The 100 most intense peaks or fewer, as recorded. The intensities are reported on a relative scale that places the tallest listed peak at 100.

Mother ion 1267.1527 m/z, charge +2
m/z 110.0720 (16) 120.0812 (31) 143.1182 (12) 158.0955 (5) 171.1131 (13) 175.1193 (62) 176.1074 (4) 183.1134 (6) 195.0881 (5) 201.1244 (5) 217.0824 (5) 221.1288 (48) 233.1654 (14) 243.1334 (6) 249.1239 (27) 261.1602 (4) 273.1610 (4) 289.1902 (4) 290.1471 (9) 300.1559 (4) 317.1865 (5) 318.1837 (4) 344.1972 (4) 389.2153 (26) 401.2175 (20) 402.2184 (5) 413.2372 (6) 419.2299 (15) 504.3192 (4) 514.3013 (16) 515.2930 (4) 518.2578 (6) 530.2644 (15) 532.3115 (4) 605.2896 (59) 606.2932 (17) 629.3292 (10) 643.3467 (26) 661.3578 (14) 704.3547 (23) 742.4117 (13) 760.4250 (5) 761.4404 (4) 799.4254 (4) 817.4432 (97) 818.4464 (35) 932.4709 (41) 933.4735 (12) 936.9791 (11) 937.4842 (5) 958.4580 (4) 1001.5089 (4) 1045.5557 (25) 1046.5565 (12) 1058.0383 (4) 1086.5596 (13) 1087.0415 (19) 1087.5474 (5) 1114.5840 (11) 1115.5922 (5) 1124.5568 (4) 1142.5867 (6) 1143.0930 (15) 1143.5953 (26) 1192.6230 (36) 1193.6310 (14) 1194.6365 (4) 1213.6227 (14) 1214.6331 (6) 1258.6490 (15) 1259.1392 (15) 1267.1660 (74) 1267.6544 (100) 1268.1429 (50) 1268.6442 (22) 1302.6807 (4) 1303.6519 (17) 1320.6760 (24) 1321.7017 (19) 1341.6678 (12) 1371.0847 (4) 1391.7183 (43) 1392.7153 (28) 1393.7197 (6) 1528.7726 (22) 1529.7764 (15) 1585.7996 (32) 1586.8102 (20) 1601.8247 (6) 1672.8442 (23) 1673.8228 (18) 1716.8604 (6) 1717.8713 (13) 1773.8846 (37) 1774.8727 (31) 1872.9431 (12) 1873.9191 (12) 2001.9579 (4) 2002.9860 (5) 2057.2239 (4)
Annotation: immonium H (110.07), immonium F (120.08), internal-IG-CO (143.12), y1-NH3 (158.10), internal-IG (171.11), y1 (175.12), internal-VT-H2O (183.11), internal-GH (195.09), internal-VT (201.12), internal-SE (217.08), a2 (221.13), internal-FI-CO (233.17), internal-LE (243.13), b2 (249.12), internal-FI (261.16), y2 (290.15), internal-GLE (300.16), internal-FIG (318.18), b3-H2O (344.20), y3 (389.22), b4-H2O (401.22), b4-H2O+i (402.22), internal-IGLE (413.24), b4 (419.23), a5 (504.32), b5-H2O (514.30), y4 (518.26), b5 (532.31), y5 (605.29), y5+i (606.29), b6-H2O (643.35), b6 (661.36), y6 (704.35), b7-H2O (742.41), b7 (760.43), y7-H2O (799.43), y7 (817.44), y7+i (818.45), y8 (932.47), y8+i (933.47), y17²⁺ (936.98), y17²⁺+i (937.48), y18²⁺ (1001.51), y9 (1045.56), y9+i (1046.56), y19²⁺ (1058.04), y20²⁺ (1086.56), a11 (1114.58), a11+i (1115.59), b11 (1142.59), y21²⁺ (1143.09), y21²⁺+i (1143.60), y10 (1192.62), y10+i (1193.63), y10+2i (1194.64), b12 (1213.62), b12+i (1214.63), prec-NH3²⁺ (1258.65), y11-H2O (1302.68), y11-NH3 (1303.65), y11 (1320.68), y12 (1391.72), y12+i (1392.72), y12+2i (1393.72), y13 (1528.77), y13+i (1529.78), y14 (1585.80), y14+i (1586.81), b15 (1601.82), y15 (1672.84), b16 (1716.86), y16 (1773.88), y17 (1872.94)
Rank 1: TFIGLEVTSGHAQFLDLVSEVDR (confidence 99%)
Intensity explained: 73% | Bond coverage: 21 of 22 | Protein: U6 snRNA phosphodiesterase 1 (USB1, Q9BQ65) | Order not fixed by the main ion series: T1-F2

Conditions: Species: Homo sapiens. The proteins underwent trypsin digestion. The data were collected using HCD fragmentation.